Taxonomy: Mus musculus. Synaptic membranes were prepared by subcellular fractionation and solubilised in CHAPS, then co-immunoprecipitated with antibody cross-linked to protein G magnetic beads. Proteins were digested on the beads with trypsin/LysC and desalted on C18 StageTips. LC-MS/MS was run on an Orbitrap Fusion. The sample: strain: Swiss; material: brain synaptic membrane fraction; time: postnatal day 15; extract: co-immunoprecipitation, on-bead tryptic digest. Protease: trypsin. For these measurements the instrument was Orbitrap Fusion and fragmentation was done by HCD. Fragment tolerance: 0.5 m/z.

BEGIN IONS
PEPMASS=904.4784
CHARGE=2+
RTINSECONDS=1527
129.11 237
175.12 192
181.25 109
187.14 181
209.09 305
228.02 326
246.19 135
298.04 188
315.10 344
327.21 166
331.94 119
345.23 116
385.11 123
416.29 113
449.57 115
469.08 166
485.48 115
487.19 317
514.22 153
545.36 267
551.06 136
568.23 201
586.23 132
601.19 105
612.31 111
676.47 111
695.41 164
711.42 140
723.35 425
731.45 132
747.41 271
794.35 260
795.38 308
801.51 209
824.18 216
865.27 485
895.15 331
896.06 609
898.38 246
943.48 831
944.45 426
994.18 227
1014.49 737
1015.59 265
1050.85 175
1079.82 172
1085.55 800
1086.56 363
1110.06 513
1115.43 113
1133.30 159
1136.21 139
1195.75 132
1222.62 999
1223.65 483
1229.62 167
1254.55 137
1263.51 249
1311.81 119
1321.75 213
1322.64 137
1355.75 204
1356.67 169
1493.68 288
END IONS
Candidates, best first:
* WQATVHAAPSVDEKIR: 99%
PTMs: none | Calculated monoisotopic mass: 1806.9377 Da | Precursor mass error: +2.5 ppm | Intensity explained: 58% | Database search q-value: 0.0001 | Species: Mus musculus | Order not fixed by the main ion series: W1-Q2, A3-T4, P9-D12, K14-I15
Identified fragments: 1222.62 [y11+], 943.48 [y8+], 1085.55 [y10+], 1014.49 [y9+], 865.27 [b8+], 1223.65 [y11+ isotope], 944.45 [y8+ isotope], 723.35 [b6+], 1086.56 [y10+ isotope], 315.10 [b2+], 895.15 [parent-H2O++], 487.19 [b4+], 1493.68 [y14+], 747.41 [y14++], 545.36 [y4+], 1015.59 [y9+ isotope], 794.35 [b7+], 1263.51 [b12+], 1321.75 [y12+], 568.23 [b5-H2O+], 175.12 [y1+], 298.04 [b2-NH3+], 695.41 [a6+], 1322.64 [y12+ isotope], 586.23 [b5+], 416.29 [y3+], 612.31 [y11++]